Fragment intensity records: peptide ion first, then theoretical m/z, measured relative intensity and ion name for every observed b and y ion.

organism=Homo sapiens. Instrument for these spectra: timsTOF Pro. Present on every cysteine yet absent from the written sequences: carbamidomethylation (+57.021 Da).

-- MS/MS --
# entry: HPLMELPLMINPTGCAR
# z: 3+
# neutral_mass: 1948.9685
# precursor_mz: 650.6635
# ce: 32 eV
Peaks
m/z:240.125 y:0.193 id:b4^2
m/z:331.158 y:0.547 id:y6^2
m/z:361.189 y:0.465 id:b6^2
m/z:409.715 y:0.425 id:b7^2
m/z:463.208 y:0.358 id:y4
m/z:466.257 y:0.583 id:b8^2
m/z:479.243 y:0.350 id:b4
m/z:531.777 y:0.406 id:b9^2
m/z:564.256 y:0.673 id:y5
m/z:608.286 y:0.193 id:b5
m/z:661.309 y:1.000 id:y6
m/z:721.370 y:0.299 id:b6
m/z:775.352 y:0.406 id:y7
m/z:818.423 y:0.224 id:b7
m/z:888.436 y:0.193 id:y8
m/z:888.436 y:0.260 id:b16^2
m/z:931.507 y:0.433 id:b8
m/z:1019.476 y:0.075 id:y9
m/z:1062.547 y:0.291 id:b9
m/z:1175.632 y:0.189 id:b10

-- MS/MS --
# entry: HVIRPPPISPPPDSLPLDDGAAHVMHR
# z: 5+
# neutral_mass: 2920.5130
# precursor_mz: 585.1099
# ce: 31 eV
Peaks
m/z:542.287 y:0.688 id:y4
m/z:554.751 y:0.760 id:y10^2
m/z:596.353 y:0.912 id:b11^2
m/z:611.293 y:0.816 id:y11^2
m/z:659.820 y:0.480 id:y12^2
m/z:679.346 y:1.000 id:y5
m/z:750.383 y:0.456 id:y6
m/z:878.441 y:0.304 id:y8
m/z:910.562 y:0.424 id:b8
m/z:997.594 y:0.336 id:b9
m/z:1111.555 y:0.488 id:y21^2

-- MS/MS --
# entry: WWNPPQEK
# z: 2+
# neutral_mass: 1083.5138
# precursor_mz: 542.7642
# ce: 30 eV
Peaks
m/z:373.166 y:0.692 id:b2
m/z:487.209 y:0.340 id:b3
m/z:501.267 y:0.560 id:y4
m/z:598.320 y:1.000 id:y5
m/z:712.362 y:0.535 id:y6
m/z:898.442 y:0.566 id:y7
m/z:938.416 y:0.352 id:b7

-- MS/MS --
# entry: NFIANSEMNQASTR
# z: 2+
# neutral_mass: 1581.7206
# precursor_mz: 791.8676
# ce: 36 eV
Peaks
m/z:262.119 y:0.523 id:b2
m/z:276.167 y:0.349 id:y2
m/z:363.199 y:0.945 id:y3
m/z:375.203 y:0.707 id:b3
m/z:434.236 y:0.752 id:y4
m/z:446.240 y:0.688 id:b4
m/z:560.283 y:0.550 id:b5
m/z:562.294 y:0.083 id:y5
m/z:647.315 y:0.835 id:b6
m/z:676.337 y:0.615 id:y6
m/z:807.378 y:0.486 id:y7
m/z:1021.441 y:1.000 id:b9
m/z:1023.452 y:0.734 id:y9
m/z:1137.495 y:0.633 id:y10
m/z:1208.532 y:0.670 id:y11
m/z:1220.536 y:0.413 id:b11
m/z:1321.616 y:0.477 id:y12

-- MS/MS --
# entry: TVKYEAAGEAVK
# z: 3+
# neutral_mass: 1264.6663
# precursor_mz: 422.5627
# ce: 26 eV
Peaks
m/z:387.703 y:0.461 id:y8^2
m/z:492.282 y:1.000 id:b4
m/z:503.282 y:0.837 id:y5
m/z:533.282 y:0.539 id:y10^2
m/z:574.320 y:0.684 id:y6
m/z:621.324 y:0.402 id:b5
m/z:645.357 y:0.367 id:y7
m/z:692.361 y:0.837 id:b6

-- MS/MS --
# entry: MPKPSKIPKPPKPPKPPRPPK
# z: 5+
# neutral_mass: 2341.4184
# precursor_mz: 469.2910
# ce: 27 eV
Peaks
m/z:357.195 y:0.600 id:b3
m/z:594.372 y:0.548 id:y5
m/z:668.417 y:0.861 id:y12^2
m/z:691.425 y:0.948 id:y6
m/z:780.990 y:1.000 id:y14^2
m/z:916.573 y:0.339 id:y8
m/z:1013.625 y:0.313 id:y9

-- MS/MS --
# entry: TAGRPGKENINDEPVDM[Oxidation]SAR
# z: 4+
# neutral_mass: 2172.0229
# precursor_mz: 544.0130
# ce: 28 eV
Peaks
m/z:480.223 y:0.417 id:y4
m/z:595.250 y:0.824 id:y5
m/z:691.837 y:1.000 id:b13^2
m/z:694.319 y:0.758 id:y6
m/z:740.363 y:0.791 id:b14^2
m/z:791.372 y:0.253 id:y7
m/z:797.426 y:0.286 id:b8

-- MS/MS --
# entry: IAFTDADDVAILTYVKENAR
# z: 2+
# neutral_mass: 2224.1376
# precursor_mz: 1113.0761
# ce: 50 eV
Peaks
m/z:332.197 y:1.000 id:b3
m/z:433.245 y:0.575 id:b4
m/z:489.242 y:0.575 id:y4
m/z:548.271 y:0.742 id:b5
m/z:617.337 y:0.842 id:y5
m/z:619.309 y:0.558 id:b6
m/z:716.405 y:0.700 id:y6
m/z:734.336 y:0.417 id:b7
m/z:849.362 y:0.675 id:b8
m/z:879.468 y:0.092 id:y7
m/z:948.431 y:0.217 id:b9
m/z:980.516 y:0.633 id:y8
m/z:1019.468 y:0.642 id:b10
m/z:1093.600 y:0.383 id:y9
m/z:1132.552 y:0.325 id:b11
m/z:1206.684 y:0.250 id:y10
m/z:1277.721 y:0.175 id:y11

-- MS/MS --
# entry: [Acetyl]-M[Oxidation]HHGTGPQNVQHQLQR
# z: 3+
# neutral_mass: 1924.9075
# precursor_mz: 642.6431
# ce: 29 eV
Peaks
m/z:341.193 y:0.861 id:y5^2
m/z:388.661 y:0.920 id:b7^2
m/z:416.262 y:0.460 id:y3
m/z:452.690 y:0.664 id:b8^2
m/z:464.171 y:0.584 id:b3
m/z:509.712 y:0.350 id:b9^2
m/z:511.778 y:0.774 id:y8^2
m/z:544.320 y:0.365 id:y4
m/z:622.240 y:0.270 id:b5
m/z:624.334 y:0.621 id:y10^2
m/z:679.262 y:0.387 id:b6
m/z:681.379 y:0.175 id:y5
m/z:731.879 y:0.635 id:y13^2
m/z:755.834 y:1.000 id:b13^2
m/z:800.409 y:0.795 id:y14^2
m/z:809.438 y:0.621 id:y6
m/z:868.938 y:0.394 id:y15^2
m/z:908.506 y:0.073 id:y7
m/z:1018.416 y:0.343 id:b9
m/z:1245.543 y:0.401 id:b11

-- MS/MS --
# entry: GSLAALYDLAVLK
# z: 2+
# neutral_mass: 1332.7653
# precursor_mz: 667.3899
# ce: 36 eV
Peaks
m/z:258.145 y:0.854 id:b3
m/z:260.197 y:0.453 id:y2
m/z:329.182 y:0.401 id:b4
m/z:359.265 y:0.279 id:y3
m/z:400.219 y:0.442 id:b5
m/z:430.302 y:0.488 id:y4
m/z:513.303 y:0.500 id:b6
m/z:543.386 y:0.634 id:y5
m/z:658.413 y:0.203 id:y6
m/z:676.366 y:0.395 id:b7
m/z:821.477 y:1.000 id:y7
m/z:934.561 y:0.390 id:y8
m/z:1005.598 y:0.604 id:y9
m/z:1076.635 y:0.372 id:y10

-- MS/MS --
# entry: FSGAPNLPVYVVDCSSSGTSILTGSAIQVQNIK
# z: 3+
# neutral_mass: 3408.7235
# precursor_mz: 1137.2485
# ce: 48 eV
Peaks
m/z:601.367 y:0.595 id:y5
m/z:636.370 y:0.707 id:y12^2
m/z:687.346 y:0.595 id:b7
m/z:858.978 y:0.214 id:y17^2
m/z:883.467 y:1.000 id:b9
m/z:913.547 y:0.460 id:y8
m/z:1000.579 y:0.302 id:y9
m/z:1057.600 y:0.095 id:y10
m/z:1158.648 y:0.444 id:y11
m/z:1244.667 y:0.587 id:b12
m/z:1271.732 y:0.580 id:y12
m/z:1359.694 y:0.071 id:b13